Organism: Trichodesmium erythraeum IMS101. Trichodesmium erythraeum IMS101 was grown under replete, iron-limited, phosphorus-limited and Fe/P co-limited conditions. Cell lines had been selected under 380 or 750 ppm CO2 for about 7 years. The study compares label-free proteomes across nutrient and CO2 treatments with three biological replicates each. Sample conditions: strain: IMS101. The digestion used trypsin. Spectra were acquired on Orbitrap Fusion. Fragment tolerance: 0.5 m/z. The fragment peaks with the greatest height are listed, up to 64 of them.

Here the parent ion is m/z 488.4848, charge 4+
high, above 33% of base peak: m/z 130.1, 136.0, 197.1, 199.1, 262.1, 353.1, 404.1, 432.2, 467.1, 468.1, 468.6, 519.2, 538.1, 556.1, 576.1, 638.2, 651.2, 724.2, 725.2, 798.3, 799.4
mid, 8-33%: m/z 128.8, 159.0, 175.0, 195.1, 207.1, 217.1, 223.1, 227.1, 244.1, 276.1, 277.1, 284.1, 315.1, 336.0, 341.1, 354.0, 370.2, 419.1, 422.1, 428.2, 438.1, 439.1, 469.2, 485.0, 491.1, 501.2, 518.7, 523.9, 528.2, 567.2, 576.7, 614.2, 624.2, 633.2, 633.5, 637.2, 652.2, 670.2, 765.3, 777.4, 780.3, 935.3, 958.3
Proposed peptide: QLQDAMLDTHFYFGHK
Match probability: 99%
Modified residues: none | Chemical formula: C89H127N23O25S | Error: +0.3 ppm | Share of listed intensity explained: 31% | Protein match: Nitrogenase iron-molybdenum cofactor biosynthesis protein NifE (nifEN, Q9KJL7) | Residues: 786-801 | Neutral mass: 1949.910 Da
Fragment matches:
mz,ion
136.0,Imm-Y
284.1,y2
341.1,y3
370.2,b3
468.1,y7 2+ or b4-NH3
485.0,b4
519.2,y8 2+
528.2,a5 or y13 3+
556.1,b5
576.1,y9 2+
633.2,y10 2+ or y5-H2O
651.2,y5
670.2,b6-NH3
780.3,y6-H2O
798.3,y6
799.4,y6 isotope
935.3,y7